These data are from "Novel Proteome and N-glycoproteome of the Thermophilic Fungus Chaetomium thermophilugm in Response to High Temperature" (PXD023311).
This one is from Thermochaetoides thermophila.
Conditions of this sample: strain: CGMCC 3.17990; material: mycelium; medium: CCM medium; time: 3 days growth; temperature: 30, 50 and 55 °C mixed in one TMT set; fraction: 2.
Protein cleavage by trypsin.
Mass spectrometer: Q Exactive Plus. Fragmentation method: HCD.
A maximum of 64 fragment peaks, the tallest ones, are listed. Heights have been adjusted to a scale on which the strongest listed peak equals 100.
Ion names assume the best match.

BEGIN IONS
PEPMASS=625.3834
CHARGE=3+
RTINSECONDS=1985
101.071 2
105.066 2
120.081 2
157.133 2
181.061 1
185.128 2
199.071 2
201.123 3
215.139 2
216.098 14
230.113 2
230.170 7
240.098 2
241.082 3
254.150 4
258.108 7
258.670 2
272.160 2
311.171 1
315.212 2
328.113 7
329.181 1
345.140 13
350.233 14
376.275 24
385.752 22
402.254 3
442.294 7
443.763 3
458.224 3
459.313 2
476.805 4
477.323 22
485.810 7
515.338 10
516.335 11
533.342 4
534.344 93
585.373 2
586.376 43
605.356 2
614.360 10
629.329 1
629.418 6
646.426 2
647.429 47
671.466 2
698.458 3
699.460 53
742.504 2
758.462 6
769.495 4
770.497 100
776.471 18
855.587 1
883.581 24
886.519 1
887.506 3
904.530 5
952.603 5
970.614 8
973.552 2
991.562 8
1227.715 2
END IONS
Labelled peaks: {"376.275": "y1", "477.323": "y2", "534.344": "y3", "647.429": "y4", "776.471": "y5", "904.530": "y6", "991.562": "y7", "402.254": "b2", "515.338": "b3", "586.376": "b4", "699.460": "b5", "770.497": "b6", "883.581": "b7", "970.614": "b8", "1227.715": "b10", "459.313": "y2-H2O", "516.335": "y3-H2O", "258.670": "y3-H2O++", "629.418": "y4-H2O", "315.212": "y4-H2O++", "758.462": "y5-H2O", "886.519": "y6-H2O", "887.506": "y6-NH3", "443.763": "y6-H2O++", "973.552": "y7-H2O", "952.603": "b8-H2O", "671.466": "a5", "742.504": "a6", "855.587": "a7", "157.133": "int. AL-CO", "185.128": "int. AL", "201.123": "int. IS", "216.098": "int. SQ", "230.113": "int. QE-CO", "240.098": "int. QE-H2O", "254.150": "int. AIS-H2O", "258.108": "int. QE", "272.160": "int. AIS", "311.171": "int. ISQ-H2O", "329.181": "int. ISQ", "345.140": "int. SQE", "458.224": "int. ISQE", "101.071": "imm(Q)", "230.170": "whole tag"}
Peptide: [+229.1629]-TALALAISQELGTK[+229.1629]
Estimated confidence: 99%
Modifications: a TMT 6/10/11-plex tag on the N-terminus and a TMT 6/10/11-plex tag on K14 | Precursor error: -0.3 ppm | Matched intensity: 85% | Observed mass: 1873.128 Da